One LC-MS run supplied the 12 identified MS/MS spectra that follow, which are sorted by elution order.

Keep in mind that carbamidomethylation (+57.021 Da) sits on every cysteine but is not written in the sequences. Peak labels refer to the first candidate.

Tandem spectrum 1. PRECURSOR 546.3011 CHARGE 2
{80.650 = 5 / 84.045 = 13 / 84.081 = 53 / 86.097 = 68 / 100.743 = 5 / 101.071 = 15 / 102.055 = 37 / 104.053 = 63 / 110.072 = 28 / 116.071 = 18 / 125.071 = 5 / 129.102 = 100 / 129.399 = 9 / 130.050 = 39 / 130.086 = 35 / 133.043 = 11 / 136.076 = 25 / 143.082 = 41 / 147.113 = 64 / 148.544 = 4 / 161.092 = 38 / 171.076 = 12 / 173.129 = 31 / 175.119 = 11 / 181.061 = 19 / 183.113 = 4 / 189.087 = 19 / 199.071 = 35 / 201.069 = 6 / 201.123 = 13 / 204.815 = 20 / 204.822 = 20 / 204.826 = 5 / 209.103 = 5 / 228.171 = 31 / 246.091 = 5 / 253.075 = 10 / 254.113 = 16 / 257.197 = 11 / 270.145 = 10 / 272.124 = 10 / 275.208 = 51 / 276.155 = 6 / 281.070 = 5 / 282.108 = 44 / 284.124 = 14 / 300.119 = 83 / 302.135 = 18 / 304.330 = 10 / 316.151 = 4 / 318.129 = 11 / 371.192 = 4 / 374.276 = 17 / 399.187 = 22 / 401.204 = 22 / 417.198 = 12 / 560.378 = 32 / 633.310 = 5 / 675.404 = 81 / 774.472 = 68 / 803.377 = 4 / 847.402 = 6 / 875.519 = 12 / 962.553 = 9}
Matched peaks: y1-H2O at 129.102 | b3-H2O at 300.119 | y6 at 675.404 | y7 at 774.472 | y1 at 147.113 | immonium K-NH3 at 84.081 | y2 at 275.208 | b1 at 130.050 | a1 at 102.055 | y1-NH3 at 130.086 | b2-H2O at 199.071 | y5 at 560.378 | int(TV-CO) at 173.129 | int(VK) at 228.171 | int(VDSV) at 401.204 | b4-H2O at 399.187 | a2 at 189.087 | int(VDS) at 302.135 | y3 at 374.276 | int(VDS-H2O) at 284.124 | int(TV) at 201.123 | y8 at 875.519 | b4 at 417.198 | y2-H2O at 257.197 | b3 at 318.129 | y9 at 962.553 | int(TVD) at 316.151 | int(TV-H2O) at 183.113
Possible identities:
1. [Acetyl]-SSTVDSVVKK (almost certain, 99%)
Calculated monoisotopic mass: 1090.5870 Da; Precursor mass error: +0.6 ppm; Share of listed intensity explained: 62%

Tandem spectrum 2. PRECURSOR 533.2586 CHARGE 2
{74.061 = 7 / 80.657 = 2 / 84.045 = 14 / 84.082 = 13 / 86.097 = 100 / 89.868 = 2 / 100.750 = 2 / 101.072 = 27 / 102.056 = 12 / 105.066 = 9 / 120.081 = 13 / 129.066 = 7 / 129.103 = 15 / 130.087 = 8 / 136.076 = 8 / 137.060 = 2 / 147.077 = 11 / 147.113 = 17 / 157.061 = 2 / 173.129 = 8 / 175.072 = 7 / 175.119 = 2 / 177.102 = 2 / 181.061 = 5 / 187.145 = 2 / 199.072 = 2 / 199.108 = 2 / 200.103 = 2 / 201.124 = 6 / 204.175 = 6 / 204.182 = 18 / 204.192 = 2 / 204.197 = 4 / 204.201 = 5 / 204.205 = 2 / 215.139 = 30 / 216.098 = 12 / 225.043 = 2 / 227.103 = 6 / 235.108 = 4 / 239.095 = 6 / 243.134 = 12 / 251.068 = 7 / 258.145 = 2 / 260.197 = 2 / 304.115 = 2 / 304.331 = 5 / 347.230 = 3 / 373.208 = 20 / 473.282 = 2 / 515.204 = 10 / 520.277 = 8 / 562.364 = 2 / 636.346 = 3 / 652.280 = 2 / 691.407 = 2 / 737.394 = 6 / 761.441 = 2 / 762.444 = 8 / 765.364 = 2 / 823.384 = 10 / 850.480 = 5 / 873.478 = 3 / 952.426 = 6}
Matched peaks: immonium L/I at 86.097 | a2 at 215.139 | y3 at 373.208 | y1 at 147.113 | y1-H2O at 129.103 | immonium E-H2O at 84.045 | immonium F at 120.081 | immonium K-NH3 at 84.082 | immonium E at 102.056 | b2 at 243.134 | y7 at 823.384 | y1-NH3 at 130.087 | y4 at 520.277 | immonium T at 74.061 | int(PE) at 227.103 | y8 at 952.426 | int(TSD) at 304.115 | y2-H2O at 258.145 | int(PE-CO) at 199.108
Possible identities:
1. IETSDFPEK (almost certain, 98%)
Calculated monoisotopic mass: 1064.5026 Da; Precursor mass error: +0.0 ppm; Share of listed intensity explained: 56%

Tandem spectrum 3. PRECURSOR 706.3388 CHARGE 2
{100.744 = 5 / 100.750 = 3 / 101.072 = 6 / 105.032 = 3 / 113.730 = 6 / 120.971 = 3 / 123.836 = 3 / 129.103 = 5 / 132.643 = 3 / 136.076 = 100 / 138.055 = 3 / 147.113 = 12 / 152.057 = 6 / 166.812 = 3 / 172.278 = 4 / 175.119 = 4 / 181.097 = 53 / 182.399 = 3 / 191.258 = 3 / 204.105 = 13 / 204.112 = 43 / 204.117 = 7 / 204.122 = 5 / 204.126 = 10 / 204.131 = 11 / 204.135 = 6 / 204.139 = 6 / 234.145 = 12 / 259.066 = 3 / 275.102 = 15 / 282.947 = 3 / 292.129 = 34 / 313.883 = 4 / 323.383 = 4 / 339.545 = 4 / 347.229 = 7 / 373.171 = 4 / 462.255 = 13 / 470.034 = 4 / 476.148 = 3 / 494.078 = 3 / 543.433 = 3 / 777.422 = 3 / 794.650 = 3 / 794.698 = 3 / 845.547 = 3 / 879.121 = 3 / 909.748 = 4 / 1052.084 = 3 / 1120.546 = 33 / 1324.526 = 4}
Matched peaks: immonium Y at 136.076 | b2 at 292.129 | y10 at 1120.546 | b2-NH3 at 275.102 | y4 at 462.255 | y2 at 234.145 | y1 at 147.113 | y3 at 347.229 | immonium Q at 101.072 | y1-H2O at 129.103
Possible identities:
1. YQSEQNSLDLSK (highly likely, 90%)
Calculated monoisotopic mass: 1410.6627 Da; Precursor mass error: +0.3 ppm; Share of listed intensity explained: 47%

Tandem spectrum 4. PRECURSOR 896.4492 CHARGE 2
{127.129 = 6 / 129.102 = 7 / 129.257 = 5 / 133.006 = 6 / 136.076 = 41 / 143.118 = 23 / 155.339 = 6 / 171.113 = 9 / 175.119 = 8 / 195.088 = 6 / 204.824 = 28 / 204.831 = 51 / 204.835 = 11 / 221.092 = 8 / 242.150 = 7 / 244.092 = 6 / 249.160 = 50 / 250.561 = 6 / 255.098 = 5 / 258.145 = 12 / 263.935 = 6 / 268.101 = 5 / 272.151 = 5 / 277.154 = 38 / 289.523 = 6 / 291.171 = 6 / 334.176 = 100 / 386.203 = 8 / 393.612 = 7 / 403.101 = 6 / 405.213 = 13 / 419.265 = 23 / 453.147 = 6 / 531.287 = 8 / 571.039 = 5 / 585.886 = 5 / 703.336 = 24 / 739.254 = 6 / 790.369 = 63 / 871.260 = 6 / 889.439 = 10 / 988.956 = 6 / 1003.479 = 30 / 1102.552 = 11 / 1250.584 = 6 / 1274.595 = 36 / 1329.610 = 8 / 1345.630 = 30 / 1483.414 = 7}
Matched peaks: b3 at 334.176 | y7 at 790.369 | a2 at 249.160 | immonium Y at 136.076 | b2 at 277.154 | y12 at 1274.595 | y9 at 1003.479 | y13 at 1345.630 | y6 at 703.336 | int(GI-CO) at 143.118 | int(YGIA) at 405.213 | y2-NH3 at 258.145 | y10 at 1102.552 | y8 at 889.439 | int(GI) at 171.113 | y3-NH3 at 386.203 | int(YG) at 221.092 | y4 at 531.287 | y1-H2O at 129.102 | int(GIA) at 242.150 | int(DQ) at 244.092
Possible identities:
1. LYGIAGDVNVSGDQQQK (almost certain, 99%)
Calculated monoisotopic mass: 1790.8799 Da; Precursor mass error: +2.2 ppm; Share of listed intensity explained: 68%

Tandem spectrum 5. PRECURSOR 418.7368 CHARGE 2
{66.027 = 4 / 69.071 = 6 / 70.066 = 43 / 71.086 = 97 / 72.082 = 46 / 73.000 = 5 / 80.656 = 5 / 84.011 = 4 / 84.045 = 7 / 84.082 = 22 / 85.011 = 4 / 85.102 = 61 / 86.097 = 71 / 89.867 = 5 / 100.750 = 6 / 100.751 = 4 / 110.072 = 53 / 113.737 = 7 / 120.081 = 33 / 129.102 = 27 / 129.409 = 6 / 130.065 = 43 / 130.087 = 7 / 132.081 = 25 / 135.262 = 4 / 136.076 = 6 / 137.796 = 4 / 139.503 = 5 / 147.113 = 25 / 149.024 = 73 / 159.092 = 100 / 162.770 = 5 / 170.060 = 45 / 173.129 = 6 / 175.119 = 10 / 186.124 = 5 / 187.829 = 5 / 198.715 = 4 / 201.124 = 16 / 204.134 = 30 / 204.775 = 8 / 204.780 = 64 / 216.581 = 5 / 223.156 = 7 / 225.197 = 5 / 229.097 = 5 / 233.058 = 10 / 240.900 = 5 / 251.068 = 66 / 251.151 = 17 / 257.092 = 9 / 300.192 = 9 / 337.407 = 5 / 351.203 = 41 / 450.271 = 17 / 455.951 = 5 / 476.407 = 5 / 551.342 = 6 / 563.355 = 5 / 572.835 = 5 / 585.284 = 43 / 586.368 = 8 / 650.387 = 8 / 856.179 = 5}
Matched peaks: immonium W at 159.092 | immonium L/I at 86.097 | immonium V at 72.082 | y3 at 351.203 | immonium F at 120.081 | y2 at 204.134 | y1-H2O at 129.102 | y1 at 147.113 | immonium K-NH3 at 84.082 | y4 at 450.271 | int(SIV) at 300.192 | y6 at 650.387 | y1-NH3 at 130.087 | y2-H2O at 186.124 | y5 at 563.355
Possible identities:
1. WSIVFGK (almost certain, 99%)
Calculated monoisotopic mass: 835.4592 Da; Precursor mass error: -0.2 ppm; Share of listed intensity explained: 34%

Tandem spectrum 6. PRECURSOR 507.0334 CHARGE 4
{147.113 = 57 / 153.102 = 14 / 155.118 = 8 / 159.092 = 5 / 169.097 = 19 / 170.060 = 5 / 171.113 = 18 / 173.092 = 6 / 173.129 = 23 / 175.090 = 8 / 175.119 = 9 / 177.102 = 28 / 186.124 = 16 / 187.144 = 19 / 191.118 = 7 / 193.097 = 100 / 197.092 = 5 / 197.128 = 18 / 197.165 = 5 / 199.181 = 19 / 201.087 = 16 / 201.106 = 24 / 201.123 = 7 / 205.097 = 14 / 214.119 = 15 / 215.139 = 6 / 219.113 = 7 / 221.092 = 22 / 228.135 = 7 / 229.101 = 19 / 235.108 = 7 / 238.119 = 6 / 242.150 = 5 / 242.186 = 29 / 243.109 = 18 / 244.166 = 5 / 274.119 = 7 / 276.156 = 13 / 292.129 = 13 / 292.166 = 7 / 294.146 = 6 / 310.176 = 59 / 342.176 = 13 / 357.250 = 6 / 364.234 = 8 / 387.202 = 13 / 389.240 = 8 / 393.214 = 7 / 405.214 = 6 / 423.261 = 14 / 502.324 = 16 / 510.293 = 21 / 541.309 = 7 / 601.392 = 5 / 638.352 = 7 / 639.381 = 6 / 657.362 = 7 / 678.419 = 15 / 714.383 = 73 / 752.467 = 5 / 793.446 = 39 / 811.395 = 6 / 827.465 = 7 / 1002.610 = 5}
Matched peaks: y6 at 714.383 | y2 at 310.176 | y1 at 147.113 | b2 at 242.186 | y4 at 510.293 | y3 at 423.261 | int(GFS) at 292.129 | y5 at 657.362 | y7 at 827.465 | y2-H2O at 292.166 | int(GFS-H2O) at 274.119 | int(IGFS) at 405.214
Possible identities:
1. LKAEEGKPMLTIGFSIYK (highly likely, 90%)
Calculated monoisotopic mass: 2024.1016 Da; Precursor mass error: +1.4 ppm; Share of listed intensity explained: 30%

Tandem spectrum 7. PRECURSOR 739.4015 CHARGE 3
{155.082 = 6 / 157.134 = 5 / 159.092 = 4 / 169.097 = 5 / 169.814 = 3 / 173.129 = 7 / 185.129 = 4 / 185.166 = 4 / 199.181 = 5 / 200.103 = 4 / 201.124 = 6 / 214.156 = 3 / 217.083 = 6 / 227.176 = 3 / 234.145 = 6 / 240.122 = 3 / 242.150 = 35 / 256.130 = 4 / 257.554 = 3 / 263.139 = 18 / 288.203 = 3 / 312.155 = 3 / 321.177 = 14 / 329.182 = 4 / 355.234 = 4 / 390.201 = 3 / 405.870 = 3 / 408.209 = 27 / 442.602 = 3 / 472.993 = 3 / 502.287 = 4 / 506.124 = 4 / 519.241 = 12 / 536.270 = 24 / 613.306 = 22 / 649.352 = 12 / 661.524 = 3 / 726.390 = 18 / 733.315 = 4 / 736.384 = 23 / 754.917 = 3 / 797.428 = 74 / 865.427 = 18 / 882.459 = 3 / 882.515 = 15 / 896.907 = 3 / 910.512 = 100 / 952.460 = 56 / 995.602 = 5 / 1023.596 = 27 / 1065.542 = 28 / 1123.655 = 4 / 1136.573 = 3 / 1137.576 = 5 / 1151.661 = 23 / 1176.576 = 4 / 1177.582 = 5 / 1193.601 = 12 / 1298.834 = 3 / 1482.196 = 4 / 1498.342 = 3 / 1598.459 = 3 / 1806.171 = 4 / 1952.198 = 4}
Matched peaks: b8 at 910.512 | b7 at 797.428 | y9 at 952.460 | int(LQ) at 242.150 | y10 at 1065.542 | b9 at 1023.596 | y4 at 408.209 | y5 at 536.270 | y7 at 736.384 | b10 at 1151.661 | b5 at 613.306 | y8 at 865.427 | b6 at 726.390 | a8 at 882.515 | y3 at 321.177 | y5-NH3 at 519.241 | y11 at 1193.601 | y6 at 649.352 | int(LS-CO) at 173.129 | int(LS) at 201.124 | int(SE) at 217.083 | y2 at 234.145 | int(IA-CO) at 157.134 | a9 at 995.602 | int(LL-CO) at 199.181 | y11-NH3 iso1 at 1177.582 | y11-NH3 at 1176.576 | int(IA) at 185.129 | a10 at 1123.655 | int(QLS) at 329.182 | int(LLQ) at 355.234 | y4-H2O at 390.201 | int(LQ-CO) at 214.156 | int(LL) at 227.176
Possible identities:
1. NLRNDIALLQLSESIQSSSK (almost certain, 99%)
Calculated monoisotopic mass: 2215.1808 Da; Precursor mass error: +0.8 ppm; Share of listed intensity explained: 83%

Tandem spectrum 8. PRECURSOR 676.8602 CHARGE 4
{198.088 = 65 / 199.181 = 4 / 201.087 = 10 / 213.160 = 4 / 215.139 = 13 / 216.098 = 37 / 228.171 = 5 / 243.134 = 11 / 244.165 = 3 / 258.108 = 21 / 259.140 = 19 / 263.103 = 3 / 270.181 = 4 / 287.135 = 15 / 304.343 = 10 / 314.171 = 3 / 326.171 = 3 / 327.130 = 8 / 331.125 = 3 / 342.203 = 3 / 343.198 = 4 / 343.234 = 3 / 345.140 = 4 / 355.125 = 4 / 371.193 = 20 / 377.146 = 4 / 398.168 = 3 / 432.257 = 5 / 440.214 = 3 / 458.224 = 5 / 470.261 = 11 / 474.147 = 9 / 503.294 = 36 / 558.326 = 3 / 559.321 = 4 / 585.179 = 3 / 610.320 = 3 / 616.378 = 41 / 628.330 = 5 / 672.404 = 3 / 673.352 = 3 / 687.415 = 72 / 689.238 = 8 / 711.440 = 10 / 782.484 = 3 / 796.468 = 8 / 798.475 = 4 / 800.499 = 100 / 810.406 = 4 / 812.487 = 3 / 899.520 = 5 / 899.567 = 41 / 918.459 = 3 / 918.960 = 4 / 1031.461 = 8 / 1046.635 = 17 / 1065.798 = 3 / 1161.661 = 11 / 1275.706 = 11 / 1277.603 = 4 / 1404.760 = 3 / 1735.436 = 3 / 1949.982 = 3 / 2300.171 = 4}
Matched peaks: y7 at 800.499 | y6 at 687.415 | b3-H2O at 198.088 | y8 at 899.567 | y5 at 616.378 | b3 at 216.098 | y4 at 503.294 | int(GAE) at 258.108 | int(GAEL) at 371.193 | a4 at 259.140 | y9 at 1046.635 | b4 at 287.135 | int(IT) at 215.139 | int(EL) at 243.134 | y11 at 1275.706 | y10 at 1161.661 | int(AE) at 201.087 | int(DEND) at 474.147 | y3 at 432.257 | int(VK) at 228.171 | b7 at 628.330 | y16++ iso1 at 918.960 | int(SGAE) at 345.140 | int(LV) at 213.160 | int(NDF) at 377.146 | int(ELV) at 342.203 | int(AEL) at 314.171 | int(SQD) at 331.125 | y16++ at 918.459 | b7-H2O at 610.320 | b5-H2O at 398.168 | int(DF) at 263.103 | int(KIT) at 343.234 | y12 at 1404.760 | y7-H2O at 782.484
Possible identities:
1. ASGAELVKITSQDENDFVLALAREK (almost certain, 99%)
Calculated monoisotopic mass: 2703.4079 Da; Precursor mass error: +1.4 ppm; Share of listed intensity explained: 81%

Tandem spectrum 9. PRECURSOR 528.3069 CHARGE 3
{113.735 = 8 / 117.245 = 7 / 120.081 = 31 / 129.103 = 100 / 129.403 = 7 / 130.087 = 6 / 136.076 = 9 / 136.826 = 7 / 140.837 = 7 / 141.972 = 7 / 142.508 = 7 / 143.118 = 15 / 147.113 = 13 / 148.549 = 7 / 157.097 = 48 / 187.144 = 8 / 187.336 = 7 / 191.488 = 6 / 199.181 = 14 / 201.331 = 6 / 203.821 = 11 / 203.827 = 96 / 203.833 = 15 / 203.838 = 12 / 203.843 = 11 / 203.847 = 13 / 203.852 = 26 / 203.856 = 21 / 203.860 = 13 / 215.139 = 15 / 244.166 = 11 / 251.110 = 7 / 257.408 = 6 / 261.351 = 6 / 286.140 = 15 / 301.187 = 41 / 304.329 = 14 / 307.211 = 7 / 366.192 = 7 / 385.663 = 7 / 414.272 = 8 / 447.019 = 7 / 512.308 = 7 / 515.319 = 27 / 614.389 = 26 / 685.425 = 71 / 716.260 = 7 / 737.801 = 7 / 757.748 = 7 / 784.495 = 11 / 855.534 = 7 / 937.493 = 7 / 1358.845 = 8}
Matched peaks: a2 at 129.103 | y7 at 685.425 | b2 at 157.097 | y3 at 301.187 | y5 at 515.319 | y6 at 614.389 | int(LT) at 215.139 | b3 at 286.140 | y1 at 147.113 | y8 at 784.495 | y2 at 244.166 | int(LT-CO) at 187.144 | y4 at 414.272 | b5 at 512.308 | y9 at 855.534 | y1-NH3 at 130.087
Possible identities:
1. GVEILTDAVAVTLGPK (almost certain, 99%)
Calculated monoisotopic mass: 1581.8978 Da; Precursor mass error: +0.7 ppm; Share of listed intensity explained: 47%

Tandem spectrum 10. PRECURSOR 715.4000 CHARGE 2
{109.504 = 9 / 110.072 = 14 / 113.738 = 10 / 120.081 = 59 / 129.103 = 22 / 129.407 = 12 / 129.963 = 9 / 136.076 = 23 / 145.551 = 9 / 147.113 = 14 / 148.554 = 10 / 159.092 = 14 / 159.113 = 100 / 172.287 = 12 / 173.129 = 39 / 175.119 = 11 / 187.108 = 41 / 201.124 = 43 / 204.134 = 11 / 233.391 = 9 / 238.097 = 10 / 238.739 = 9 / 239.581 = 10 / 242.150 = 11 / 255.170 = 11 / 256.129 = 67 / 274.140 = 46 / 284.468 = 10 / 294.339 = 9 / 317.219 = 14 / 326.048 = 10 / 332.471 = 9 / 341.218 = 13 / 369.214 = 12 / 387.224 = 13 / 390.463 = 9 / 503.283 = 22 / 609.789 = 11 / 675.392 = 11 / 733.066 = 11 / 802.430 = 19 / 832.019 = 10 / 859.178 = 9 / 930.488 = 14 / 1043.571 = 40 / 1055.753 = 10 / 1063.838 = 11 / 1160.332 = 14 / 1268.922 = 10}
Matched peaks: a2 at 159.113 | b3-H2O at 256.129 | b3 at 274.140 | int(SL) at 201.124 | b2 at 187.108 | y10 at 1043.571 | int(SL-CO) at 173.129 | y1-H2O at 129.103 | y5 at 503.283 | y8 at 802.430 | y9 at 930.488 | y1 at 147.113 | y3 at 317.219 | b4 at 387.224 | b4-H2O at 369.214 | int(LQ) at 242.150 | y2 at 204.134
Possible identities:
1. SVSLLQDAIADLGK (almost certain, 99%)
Calculated monoisotopic mass: 1428.7824 Da; Precursor mass error: +2.1 ppm; Share of listed intensity explained: 57%

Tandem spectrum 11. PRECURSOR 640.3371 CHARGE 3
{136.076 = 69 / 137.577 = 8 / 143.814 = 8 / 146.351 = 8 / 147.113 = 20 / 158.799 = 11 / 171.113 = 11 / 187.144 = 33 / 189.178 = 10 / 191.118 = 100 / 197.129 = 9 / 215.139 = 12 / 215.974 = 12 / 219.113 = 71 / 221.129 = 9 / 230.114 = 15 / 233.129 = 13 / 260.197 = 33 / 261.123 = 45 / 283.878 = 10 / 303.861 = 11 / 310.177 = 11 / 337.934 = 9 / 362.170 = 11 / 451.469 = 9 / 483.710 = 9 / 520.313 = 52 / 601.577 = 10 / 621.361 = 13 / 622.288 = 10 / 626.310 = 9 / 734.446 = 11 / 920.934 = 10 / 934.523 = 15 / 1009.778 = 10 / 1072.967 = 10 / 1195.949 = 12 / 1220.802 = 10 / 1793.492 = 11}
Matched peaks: a2 at 191.118 | b2 at 219.113 | immonium Y at 136.076 | y4 at 520.313 | int(PY) at 261.123 | y2 at 260.197 | int(LT-CO) at 187.144 | y1 at 147.113 | int(TQ) at 230.114 | y8 at 934.523 | y5 at 621.361 | int(PY-CO) at 233.129 | int(LT) at 215.139 | int(TPY) at 362.170 | y6 at 734.446 | int(LT-H2O) at 197.129
Possible identities:
1. AFLTQYFNAELTPYIK (highly likely, 90%)
Calculated monoisotopic mass: 1917.9877 Da; Precursor mass error: +0.9 ppm; Share of listed intensity explained: 69%

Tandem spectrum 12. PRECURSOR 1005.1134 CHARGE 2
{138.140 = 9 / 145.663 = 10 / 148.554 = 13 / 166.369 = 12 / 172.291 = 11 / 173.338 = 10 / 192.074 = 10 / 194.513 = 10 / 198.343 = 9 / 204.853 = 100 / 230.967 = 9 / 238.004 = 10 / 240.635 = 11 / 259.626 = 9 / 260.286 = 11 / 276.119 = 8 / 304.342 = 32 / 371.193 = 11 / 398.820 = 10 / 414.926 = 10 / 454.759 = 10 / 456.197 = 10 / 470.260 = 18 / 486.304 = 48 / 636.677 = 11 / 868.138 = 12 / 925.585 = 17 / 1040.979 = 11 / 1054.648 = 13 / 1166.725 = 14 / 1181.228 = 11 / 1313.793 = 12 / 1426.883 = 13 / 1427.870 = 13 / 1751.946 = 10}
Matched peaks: y4 at 486.304 | b5 at 470.260 | y9 at 925.585 | y11 at 1166.725 | y13 at 1426.883 | y12 at 1313.793 | int(AEGL) at 371.193
Possible identities:
1. VAEGLILFIQGLGLVPTLR (highly likely, 90%)
Calculated monoisotopic mass: 2008.2085 Da; Precursor mass error: +1.9 ppm; Share of listed intensity explained: 25%

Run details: Digestion enzyme: trypsin. The experiment used Q Exactive as its mass spectrometer.